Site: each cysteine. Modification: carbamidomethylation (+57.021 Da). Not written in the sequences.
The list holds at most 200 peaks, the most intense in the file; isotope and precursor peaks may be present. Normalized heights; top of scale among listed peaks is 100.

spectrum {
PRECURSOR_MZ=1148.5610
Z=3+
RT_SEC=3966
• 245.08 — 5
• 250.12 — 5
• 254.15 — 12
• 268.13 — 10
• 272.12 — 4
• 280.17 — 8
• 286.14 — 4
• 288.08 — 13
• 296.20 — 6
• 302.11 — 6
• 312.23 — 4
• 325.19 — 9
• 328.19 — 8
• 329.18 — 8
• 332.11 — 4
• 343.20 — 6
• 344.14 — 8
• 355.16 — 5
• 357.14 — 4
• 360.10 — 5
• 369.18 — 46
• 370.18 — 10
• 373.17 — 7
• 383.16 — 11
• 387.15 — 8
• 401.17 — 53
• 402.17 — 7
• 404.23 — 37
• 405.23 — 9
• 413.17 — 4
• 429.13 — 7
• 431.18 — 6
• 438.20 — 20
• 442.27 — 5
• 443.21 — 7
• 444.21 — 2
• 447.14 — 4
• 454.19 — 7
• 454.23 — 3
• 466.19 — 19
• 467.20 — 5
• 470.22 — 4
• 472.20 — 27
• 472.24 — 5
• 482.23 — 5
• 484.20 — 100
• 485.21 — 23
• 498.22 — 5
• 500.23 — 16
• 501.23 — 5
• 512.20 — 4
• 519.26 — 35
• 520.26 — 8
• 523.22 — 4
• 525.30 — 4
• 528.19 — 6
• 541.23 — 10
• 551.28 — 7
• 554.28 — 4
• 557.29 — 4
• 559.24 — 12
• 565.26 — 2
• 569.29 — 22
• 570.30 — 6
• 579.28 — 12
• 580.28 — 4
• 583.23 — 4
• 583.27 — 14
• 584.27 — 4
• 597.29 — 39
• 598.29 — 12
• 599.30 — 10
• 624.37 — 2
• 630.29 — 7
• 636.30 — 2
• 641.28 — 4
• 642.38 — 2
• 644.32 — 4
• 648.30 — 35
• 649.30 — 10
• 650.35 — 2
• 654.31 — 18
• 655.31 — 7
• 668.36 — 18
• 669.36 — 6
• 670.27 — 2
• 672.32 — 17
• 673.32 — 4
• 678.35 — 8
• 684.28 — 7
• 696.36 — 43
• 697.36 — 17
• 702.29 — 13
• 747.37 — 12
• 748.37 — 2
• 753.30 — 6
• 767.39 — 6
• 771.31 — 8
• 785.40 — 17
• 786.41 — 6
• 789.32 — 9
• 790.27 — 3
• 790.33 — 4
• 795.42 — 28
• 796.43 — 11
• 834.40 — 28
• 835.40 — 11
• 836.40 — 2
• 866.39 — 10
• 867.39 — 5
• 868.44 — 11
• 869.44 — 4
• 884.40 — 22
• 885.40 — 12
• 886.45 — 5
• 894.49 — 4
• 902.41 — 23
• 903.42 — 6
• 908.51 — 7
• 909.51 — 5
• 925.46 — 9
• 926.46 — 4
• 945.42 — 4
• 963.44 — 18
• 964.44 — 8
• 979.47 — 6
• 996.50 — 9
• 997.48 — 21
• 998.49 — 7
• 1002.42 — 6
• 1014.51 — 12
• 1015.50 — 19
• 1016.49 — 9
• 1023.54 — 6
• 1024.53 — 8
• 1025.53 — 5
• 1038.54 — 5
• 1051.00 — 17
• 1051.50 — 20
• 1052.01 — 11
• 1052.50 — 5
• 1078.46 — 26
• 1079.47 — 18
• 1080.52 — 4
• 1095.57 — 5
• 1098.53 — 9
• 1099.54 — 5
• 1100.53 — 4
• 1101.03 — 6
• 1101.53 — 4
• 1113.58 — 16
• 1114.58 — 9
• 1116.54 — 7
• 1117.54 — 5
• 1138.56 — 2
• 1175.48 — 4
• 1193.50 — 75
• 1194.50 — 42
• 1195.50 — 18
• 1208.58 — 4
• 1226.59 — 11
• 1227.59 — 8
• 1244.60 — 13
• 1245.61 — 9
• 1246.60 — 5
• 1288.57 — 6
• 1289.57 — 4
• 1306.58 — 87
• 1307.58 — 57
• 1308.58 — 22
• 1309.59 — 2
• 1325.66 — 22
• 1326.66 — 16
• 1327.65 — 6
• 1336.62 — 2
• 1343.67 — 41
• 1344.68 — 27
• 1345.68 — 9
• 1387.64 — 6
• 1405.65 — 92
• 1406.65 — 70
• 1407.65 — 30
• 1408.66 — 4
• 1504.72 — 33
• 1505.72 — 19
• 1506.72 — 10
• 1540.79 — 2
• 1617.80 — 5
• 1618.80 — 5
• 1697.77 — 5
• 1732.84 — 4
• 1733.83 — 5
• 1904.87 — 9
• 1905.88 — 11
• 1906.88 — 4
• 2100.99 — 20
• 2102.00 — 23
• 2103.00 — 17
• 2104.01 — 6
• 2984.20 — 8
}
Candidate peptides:
#1 TEPSTDASILTQVPVGDDLVVIDDESVEDWAK (confidence 0.99)
Mods: none
Elemental formula: C149H235N35O58
Precursor mass error: +2.8 ppm
Cleavages seen: 21 of 31
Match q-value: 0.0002
From protein: Gamma-DL-glutamyl hydrolase (pgdS, C7G5B1)
Residues: 178-209
Taxon: Roseburia intestinalis
Neutral mass: 3442.661 Da
Interpreted peaks: int PVGDD 484.20 | y12 1405.65 | y11 1306.58 | y10 1193.50 | y12 M+1 1406.65 | y11 M+1 1307.58 | int PSTD 401.17 | int PVGD 369.18 | y10 M+1 1194.50 | b13 1343.67 | int PVGDDL 597.29 | y3 404.23 | y4 519.26 | y5 648.30 | y13 1504.72 | y12 M+2 1407.65 | y7 834.40 | int PSTDA 472.20 | b13 M+1 1344.68 | y9 1078.46 | y19 M+1 2102.00 | b9 902.41 | int PVGDD M+1 485.21 | b9-H2O 884.40 | y11 M+2 1308.58 | b13-H2O 1325.66 | b10-H2O 997.48 | y19(2+) M+1 1051.50 | y19 2100.99 | b10 1015.50 | y13 M+1 1505.72 | y8 963.44 | y9 M+1 1079.47 | y10 M+2 1195.50 | y19(2+) 1051.00 | y19 M+2 2103.00 | b13-H2O M+1 1326.66 | int GDD 288.08 | b7 702.29 | b12 1244.60 | int PSTDAS 559.24 | int PVG 254.15 | y6 747.37 | int PVGDDL M+1 598.29 | b9-H2O M+1 885.40 | y19(2+) M+2 1052.01 | y17 M+1 1905.88 | b12-H2O 1226.59 | y7 M+1 835.40 | int PST-H2O 268.13 | int PVGD M+1 370.18 | y13 M+2 1506.72 | y5 M+1 649.30 | b11-H2O 1098.53 | int QVP 325.19 | y17 1904.87 | b13 M+2 1345.68 | b10 M+1 1016.49 | b12 M+1 1245.61 | b8 789.32 | y3 M+1 405.23 | b12-H2O M+1 1227.59 | int DDL 344.14 | b8-H2O 771.31 | int DLV 328.19 | y8 M+1 964.44 | int VGDD 387.15 | int TQV 329.18 | y4 M+1 520.26 | int PSTD M+1 402.17 | b11 1116.54 | b7-H2O 684.28 | b10-H2O M+1 998.49 | int DDLV 443.21 | y5-H2O 630.29 | y12-H2O 1387.64 | y11-H2O 1288.57 | int LTQ 343.20 | b9 M+1 903.42 | int VPV 296.20 | b13-H2O M+2 1327.65 | y19 M+3 2104.01 | int DESV 431.18 | int DW 302.11 | b12 M+2 1246.60 | int LTQV 442.27 | int DE 245.08 | y19(2+) M+3 1052.50 | y14 M+1 1618.80 | y14 1617.80 | b5-H2O 498.22 | int DDE 360.10 | b11 M+1 1117.54 | y15 M+1 1733.83 | b11-H2O M+1 1099.54 | y8(2+) 482.23 | b8 M+1 790.33 | b11-H2O M+2 1100.53 | y10-H2O 1175.48 | y17 M+2 1906.88 | y12 M+3 1408.66 | y15 1732.84 | int DES 332.11 | int DDES 447.14 | b11-H2O M+3 1101.53 | int LVV 312.23 | int PST 286.14 | int VGD 272.12 | y11-H2O M+1 1289.57 | y8-H2O 945.42 | int DDLV M+1 444.21 | y7 M+2 836.40 | y6 M+1 748.37 | y11 M+3 1309.59

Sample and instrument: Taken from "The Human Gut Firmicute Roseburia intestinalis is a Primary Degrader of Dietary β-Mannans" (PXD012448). This sample is of Roseburia intestinalis L1-82 origin. Sample conditions: strain: L1-82; genome: PRJNA30005; medium: YCFA with 0.5% acetylated galactoglucomannan; time: mid-exponential phase. The protease used was trypsin. The instrument in this experiment was Q Exactive; ions were fragmented by HCD.